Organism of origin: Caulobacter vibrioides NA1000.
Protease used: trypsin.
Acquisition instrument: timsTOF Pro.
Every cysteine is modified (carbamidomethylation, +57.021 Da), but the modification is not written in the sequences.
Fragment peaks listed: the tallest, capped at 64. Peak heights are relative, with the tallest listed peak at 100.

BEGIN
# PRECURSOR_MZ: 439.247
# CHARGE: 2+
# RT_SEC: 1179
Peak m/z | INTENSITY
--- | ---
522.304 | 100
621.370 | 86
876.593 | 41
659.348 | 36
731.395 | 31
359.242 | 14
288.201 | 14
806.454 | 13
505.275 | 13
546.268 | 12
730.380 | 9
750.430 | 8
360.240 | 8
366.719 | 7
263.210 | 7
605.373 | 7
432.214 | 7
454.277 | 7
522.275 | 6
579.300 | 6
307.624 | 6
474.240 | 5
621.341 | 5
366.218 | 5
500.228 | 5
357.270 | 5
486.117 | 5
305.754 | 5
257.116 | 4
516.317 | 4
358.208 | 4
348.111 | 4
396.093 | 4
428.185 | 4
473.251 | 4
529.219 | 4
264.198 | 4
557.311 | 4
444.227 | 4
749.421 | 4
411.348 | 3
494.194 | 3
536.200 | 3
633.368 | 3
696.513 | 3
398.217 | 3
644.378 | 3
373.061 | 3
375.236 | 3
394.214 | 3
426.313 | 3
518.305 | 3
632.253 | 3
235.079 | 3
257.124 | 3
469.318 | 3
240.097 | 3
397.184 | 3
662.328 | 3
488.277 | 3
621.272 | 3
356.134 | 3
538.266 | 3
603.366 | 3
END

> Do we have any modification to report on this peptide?
No.

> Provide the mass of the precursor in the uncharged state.
Multiplying (m/z − 1.00728) by 2 gives a neutral mass of 876.479 Da.

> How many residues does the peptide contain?
It has 8 residues.

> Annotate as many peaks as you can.
240.097 = b3-NH3; 257.124 = b3; 288.201 = y2; 359.242 = y3; 505.275 = y4-NH3; 522.304 = y4; 621.370 = y5; 749.421 = y6; 806.454 = y7

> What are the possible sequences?
* AGQVYAIR [very high]

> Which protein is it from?
Ring hydroxylating diooxygenase (CCNA_00774, A0A0H3C7S2), residues 59 to 66.

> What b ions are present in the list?
b3.